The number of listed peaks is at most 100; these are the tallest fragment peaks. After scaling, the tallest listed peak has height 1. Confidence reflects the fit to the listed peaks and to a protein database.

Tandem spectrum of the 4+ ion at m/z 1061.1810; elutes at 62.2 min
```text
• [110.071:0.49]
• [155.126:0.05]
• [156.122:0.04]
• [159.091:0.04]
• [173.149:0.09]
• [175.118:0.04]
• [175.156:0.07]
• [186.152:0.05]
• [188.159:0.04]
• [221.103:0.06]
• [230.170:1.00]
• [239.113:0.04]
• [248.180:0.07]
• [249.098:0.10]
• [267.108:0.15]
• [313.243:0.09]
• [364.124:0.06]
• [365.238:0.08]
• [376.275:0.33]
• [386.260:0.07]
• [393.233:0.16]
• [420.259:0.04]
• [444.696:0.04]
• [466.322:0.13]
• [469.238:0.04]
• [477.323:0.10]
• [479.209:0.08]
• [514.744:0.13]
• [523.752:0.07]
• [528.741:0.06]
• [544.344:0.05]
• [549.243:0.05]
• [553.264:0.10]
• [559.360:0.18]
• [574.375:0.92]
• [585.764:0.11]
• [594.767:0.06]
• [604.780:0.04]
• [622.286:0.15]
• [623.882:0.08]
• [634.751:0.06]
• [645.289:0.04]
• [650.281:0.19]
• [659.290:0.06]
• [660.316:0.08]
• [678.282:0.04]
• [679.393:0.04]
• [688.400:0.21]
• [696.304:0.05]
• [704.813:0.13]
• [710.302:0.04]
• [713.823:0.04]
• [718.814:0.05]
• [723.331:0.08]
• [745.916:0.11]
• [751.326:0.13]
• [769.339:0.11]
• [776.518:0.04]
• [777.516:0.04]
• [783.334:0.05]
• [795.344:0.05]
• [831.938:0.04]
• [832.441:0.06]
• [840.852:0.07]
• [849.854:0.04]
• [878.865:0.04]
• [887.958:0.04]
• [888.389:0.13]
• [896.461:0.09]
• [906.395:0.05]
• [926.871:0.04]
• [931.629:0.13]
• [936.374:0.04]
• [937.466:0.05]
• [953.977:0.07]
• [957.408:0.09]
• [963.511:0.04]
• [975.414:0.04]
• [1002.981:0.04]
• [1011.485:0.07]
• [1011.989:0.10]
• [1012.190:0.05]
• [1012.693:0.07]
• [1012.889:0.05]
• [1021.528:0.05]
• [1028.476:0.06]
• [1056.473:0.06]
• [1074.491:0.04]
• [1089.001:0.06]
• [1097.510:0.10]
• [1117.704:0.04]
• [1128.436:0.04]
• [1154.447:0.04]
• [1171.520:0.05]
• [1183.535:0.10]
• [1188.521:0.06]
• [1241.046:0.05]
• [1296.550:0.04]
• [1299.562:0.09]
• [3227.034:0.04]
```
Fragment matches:
- y1, 376.28
- y2, 477.32
- y3, 574.38
- y4, 931.63
- y4++, 466.32
- y5, 1117.70
- y5++, 559.36
- y6++, 623.88
- y7++, 688.40
- y8++, 745.92
- y10++, 831.94
- y11++, 896.46
- y12++, 953.98
- y13++, 1011.49
- y15++, 1097.51
- y17++, 1183.54
- y18++, 1241.05
- b1, 393.23
- b2, 553.26
- y7-H2O++, 679.39
- y13-NH3++, 1002.98
- y15-NH3++, 1089.00
- b3-H3PO4, 622.29
- b4-H3PO4, 751.33
- b5-H3PO4, 888.39
- b5-H3PO4++, 444.70
- b7-H3PO4, 1154.45
- b8-H3PO4++, 634.75
- a1, 365.24
- internal EH-CO, 239.11
- internal EH-H2O, 249.10
- internal EH, 267.11
- internal WK(tmt), 544.34
- Imm-H, 110.07
- Imm-W, 159.09
- tag ion, 230.17
- y10++ 13C, 832.44
- y13++ 13C, 1011.99
Candidate sequences:
- (tmt)-YC(cam)S(ph)EHS(ph)VNEHEDGDGDDDEGDDEEWK(tmt)PTK(tmt) | 99%
Chemical formula: C161[13C]12H254N41[15N]3O74P2S; Calculated monoisotopic mass: 4240.6975 Da; Share of listed intensity explained: 61%; Protein match: Chromosome-associated kinesin KIF4A (KIF4A, O95239); Residues: 1046-1074; Residues the ladder does not order: S3-E11, G13-D14, G15-D16, G20-D21

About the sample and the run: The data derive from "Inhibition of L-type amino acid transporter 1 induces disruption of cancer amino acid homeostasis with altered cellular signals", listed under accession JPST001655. The sample was obtained from Homo sapiens. Recorded for this sample: material: biliary tract cancer cells; strain: KKU-100; time: 15 min; extract: Fe(III)-IMAC phosphopeptide enrichment. Peptides were generated by digestion with trypsin. The instrument in this experiment was Q Exactive.